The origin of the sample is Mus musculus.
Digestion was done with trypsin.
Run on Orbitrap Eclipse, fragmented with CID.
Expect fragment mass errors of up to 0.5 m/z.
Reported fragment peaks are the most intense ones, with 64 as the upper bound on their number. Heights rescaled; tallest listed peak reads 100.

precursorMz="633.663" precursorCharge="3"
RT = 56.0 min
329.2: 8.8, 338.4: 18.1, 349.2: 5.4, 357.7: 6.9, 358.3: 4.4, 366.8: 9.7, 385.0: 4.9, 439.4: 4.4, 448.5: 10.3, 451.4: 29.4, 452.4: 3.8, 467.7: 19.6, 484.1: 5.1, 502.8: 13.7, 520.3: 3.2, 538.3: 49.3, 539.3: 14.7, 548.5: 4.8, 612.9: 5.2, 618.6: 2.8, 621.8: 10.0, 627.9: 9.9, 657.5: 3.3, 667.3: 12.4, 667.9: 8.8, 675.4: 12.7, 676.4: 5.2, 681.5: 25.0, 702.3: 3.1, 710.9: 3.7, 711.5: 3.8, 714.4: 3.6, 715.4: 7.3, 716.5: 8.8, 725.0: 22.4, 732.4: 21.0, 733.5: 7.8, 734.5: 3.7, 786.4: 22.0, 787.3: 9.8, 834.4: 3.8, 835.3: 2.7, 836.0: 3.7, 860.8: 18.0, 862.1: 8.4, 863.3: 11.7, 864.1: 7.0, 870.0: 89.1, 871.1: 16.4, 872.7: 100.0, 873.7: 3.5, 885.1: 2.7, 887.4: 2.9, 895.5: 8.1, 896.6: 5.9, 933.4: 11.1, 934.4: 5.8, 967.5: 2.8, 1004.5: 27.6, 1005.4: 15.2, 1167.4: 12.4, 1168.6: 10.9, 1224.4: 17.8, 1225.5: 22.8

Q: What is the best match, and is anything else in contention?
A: (tmtpro)-YC(cam)SAFAYGHSK(tmtpro)
Estimated probability: 99%
Other candidates: nothing close

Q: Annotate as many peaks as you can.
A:
| m/z | ion |
|---|---|
| 338.4 | y3²⁺ |
| 366.8 | y4²⁺ |
| 439.4 | y5-H2O²⁺ |
| 448.5 | y5²⁺ |
| 451.4 | y1 |
| 452.4 | y1 13C |
| 467.7 | b5²⁺ |
| 502.8 | b6²⁺ |
| 520.3 | y2-H2O |
| 538.3 | y2 |
| 539.3 | y2 13C |
| 612.9 | b8²⁺ |
| 675.4 | y3 |
| 676.4 | y3 13C |
| 681.5 | b9²⁺ |
| 714.4 | y4-H2O |
| 716.5 | y10²⁺ |
| 725.0 | b10²⁺ |
| 732.4 | y4 |
| 733.5 | y4 13C |
| 786.4 | b4 |
| 787.3 | b4 13C |
| 895.5 | y5 |
| 896.6 | y5 13C |
| 933.4 | b5 |
| 934.4 | b5 13C |
| 1004.5 | b6 |
| 1005.4 | b6 13C |
| 1167.4 | b7 |
| 1168.6 | b7 13C |
| 1224.4 | b8 |

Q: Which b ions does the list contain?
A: b4, b5, b6, b7, b8, b9 and b10.